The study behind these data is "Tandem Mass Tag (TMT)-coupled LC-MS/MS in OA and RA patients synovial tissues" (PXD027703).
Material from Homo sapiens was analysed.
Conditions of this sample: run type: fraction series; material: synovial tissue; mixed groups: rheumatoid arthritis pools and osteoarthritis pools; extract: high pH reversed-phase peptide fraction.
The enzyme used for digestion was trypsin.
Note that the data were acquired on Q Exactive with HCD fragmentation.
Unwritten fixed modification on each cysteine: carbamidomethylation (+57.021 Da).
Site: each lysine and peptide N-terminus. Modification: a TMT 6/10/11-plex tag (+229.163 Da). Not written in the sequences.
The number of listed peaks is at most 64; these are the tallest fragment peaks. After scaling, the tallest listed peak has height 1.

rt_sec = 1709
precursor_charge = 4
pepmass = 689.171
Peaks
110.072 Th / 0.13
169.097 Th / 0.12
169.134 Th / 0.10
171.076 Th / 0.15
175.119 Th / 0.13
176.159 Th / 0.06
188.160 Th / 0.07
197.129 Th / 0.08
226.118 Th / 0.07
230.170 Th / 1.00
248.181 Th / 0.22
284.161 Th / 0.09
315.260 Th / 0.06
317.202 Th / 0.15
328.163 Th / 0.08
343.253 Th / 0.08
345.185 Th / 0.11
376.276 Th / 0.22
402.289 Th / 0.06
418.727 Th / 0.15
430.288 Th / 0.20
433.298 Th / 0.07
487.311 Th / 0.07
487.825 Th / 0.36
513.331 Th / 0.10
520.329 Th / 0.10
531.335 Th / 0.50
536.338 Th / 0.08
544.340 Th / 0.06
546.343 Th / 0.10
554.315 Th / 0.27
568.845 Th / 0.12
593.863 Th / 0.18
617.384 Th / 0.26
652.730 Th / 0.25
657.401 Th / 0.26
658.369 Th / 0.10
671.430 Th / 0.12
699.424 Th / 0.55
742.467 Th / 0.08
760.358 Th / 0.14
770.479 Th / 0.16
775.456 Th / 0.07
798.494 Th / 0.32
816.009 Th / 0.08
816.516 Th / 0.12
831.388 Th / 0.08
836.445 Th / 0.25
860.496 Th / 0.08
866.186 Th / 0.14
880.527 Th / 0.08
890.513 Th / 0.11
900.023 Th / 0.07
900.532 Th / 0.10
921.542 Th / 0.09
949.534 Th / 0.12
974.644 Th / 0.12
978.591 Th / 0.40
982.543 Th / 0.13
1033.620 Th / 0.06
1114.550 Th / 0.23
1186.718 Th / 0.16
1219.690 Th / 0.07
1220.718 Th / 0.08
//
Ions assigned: 376.276 = y1, 433.298 = y2, 520.329 = y3, 617.384 = y4, 974.644 = y5, 487.825 = y5++, 1186.718 = y7, 593.863 = y7++, 816.009 = y9++, 544.340 = y9+++, 880.527 = y10++, 978.591 = y12++, 652.730 = y12+++, 317.202 = b1, 430.288 = b2, 531.335 = b3, 699.424 = b5, 798.494 = b6, 890.513 = b13++, 536.338 = y6-H2O++, 921.542 = y11-NH3++, 402.289 = a2, 671.430 = a5, 169.097 = int PA, 169.134 = int VP-CO, 197.129 = int VP, 230.170 = cleaved tag, 816.516 = y9++ isotope
Interpretation: SLTPAVPVESKPDKPSGK (very strong, 99%)
Explained intensity: 58%
Cleavages seen: 13 of 17
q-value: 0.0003
Measured neutral mass: 2752.655 Da